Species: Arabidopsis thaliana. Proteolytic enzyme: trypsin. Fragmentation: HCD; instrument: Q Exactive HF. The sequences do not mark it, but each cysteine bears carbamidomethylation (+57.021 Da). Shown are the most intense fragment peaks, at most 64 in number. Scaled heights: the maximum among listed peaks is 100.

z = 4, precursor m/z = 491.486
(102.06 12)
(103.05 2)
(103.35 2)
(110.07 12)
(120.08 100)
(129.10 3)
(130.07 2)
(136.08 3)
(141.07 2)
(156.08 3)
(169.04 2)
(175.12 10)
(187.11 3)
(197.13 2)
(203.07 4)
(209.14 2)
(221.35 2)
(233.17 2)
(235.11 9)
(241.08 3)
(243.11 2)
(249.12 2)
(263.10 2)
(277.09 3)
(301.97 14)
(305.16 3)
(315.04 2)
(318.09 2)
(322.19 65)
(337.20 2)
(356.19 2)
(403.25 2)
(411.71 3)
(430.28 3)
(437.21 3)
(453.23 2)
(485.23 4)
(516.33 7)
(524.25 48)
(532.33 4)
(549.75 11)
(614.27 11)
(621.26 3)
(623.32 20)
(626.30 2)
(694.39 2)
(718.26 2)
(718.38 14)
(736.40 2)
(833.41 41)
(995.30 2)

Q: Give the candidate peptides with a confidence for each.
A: KAHELNEM[Oxidation]EELVSDFR - 99%

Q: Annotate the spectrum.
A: 102.06 is imm. E, 110.07 is imm. H, 120.08 is imm. F, 175.12 is y1, 187.11 is int(VS), 203.07 is int(SD), 235.11 is int(DF-CO), 263.10 is int(DF), 277.09 is int(EM[Oxidation]), 305.16 is y2-NH3, 322.19 is y2, 337.20 is b3, 411.71 is b7 2+, 437.21 is y3, 485.23 is b8 2+, 524.25 is y4, 549.75 is b9 2+, 614.27 is b10 2+, 623.32 is y5, 718.38 is y6-H2O, 736.40 is y6